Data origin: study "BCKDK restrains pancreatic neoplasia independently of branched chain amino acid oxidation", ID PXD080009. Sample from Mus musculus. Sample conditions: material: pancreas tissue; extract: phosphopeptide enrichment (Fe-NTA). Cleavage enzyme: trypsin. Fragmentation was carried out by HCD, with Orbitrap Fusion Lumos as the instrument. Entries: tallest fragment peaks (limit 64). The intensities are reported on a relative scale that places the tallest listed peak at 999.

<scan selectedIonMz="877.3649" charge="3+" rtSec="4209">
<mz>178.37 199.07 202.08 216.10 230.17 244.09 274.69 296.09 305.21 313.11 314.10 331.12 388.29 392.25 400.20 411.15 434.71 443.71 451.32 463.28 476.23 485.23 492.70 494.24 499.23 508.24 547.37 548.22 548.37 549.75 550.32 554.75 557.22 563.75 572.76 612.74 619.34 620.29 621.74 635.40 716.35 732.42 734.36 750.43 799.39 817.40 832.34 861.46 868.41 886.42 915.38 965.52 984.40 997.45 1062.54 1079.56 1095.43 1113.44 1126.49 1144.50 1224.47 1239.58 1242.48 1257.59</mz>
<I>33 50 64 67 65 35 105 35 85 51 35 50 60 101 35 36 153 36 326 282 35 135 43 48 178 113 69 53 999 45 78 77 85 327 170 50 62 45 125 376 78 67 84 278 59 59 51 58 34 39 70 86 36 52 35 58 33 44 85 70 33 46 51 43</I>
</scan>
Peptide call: (tmtpro)-SASS(ph)DT(ph)S(ph)EELNSQDSPK(tmtpro) [95%]
Modified residues: a TMTpro tag on the N-terminus, phosphorylation on S4, phosphorylation on T6, phosphorylation on S7 and a TMTpro tag on K17
Elemental formula: C85[13C]14H165N22[15N]4O50P3
Protein's organism: Mus musculus
Precursor neutral mass: 2629.073 Da
Order not fixed by the main ion series: S4-D5, T6-L10, S12-Q13
Peak identities: 202.08 internal NS; 216.10 internal SQ; 244.09 internal QD; 274.69 y2++; 305.21 intact tag; 313.11 internal SQD-H2O; 331.12 internal SQD; 392.25 b1+; 451.32 y1+; 463.28 b2+; 548.37 y2+; 550.32 b3+; 619.34 b4-H3PO4+; 635.40 y3+; 732.42 y4-H2O+; 734.36 b5-H3PO4+; 750.43 y4+; 832.34 b5+; 861.46 y5-NH3+; 915.38 b6-H3PO4+; 965.52 y6+; 1062.54 y7-NH3+; 1079.56 y7+